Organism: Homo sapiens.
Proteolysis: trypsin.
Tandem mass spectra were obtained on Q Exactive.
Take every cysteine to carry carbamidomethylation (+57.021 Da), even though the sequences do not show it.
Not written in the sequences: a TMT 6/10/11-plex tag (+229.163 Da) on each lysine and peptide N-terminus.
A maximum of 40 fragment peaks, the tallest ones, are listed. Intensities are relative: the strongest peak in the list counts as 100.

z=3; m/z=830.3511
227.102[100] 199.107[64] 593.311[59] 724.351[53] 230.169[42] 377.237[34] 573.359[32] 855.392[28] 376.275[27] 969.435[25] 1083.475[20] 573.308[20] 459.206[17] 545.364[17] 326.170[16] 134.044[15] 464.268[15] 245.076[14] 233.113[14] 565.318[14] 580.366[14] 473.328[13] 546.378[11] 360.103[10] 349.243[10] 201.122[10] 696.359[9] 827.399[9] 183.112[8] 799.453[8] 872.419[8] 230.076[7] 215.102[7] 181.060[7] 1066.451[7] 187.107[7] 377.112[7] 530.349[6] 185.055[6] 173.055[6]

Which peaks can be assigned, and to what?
{"134.044": "y1 +D", "233.113": "y2 +V", "459.206": "y4 +PE", "377.237": "b1 +F", "464.268": "b2 +S", "593.311": "b3 +E", "724.351": "b4 +M", "855.392": "b5 +M", "969.435": "b6 +N", "1083.475": "b7 +N", "215.102": "y2-H2O", "1066.451": "b7-NH3", "349.243": "a1", "565.318": "a3", "696.359": "a4", "827.399": "a5", "173.055": "internal GD", "199.107": "internal PE-CO", "227.102": "internal PE", "230.076": "internal GGD", "245.076": "internal DE", "326.170": "internal DLP", "360.103": "internal DED", "377.112": "internal M(ox)GGD", "230.169": "tag ion"}

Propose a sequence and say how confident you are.
FSEMMNNM(ox)GGDEDVDLPEVD [99%]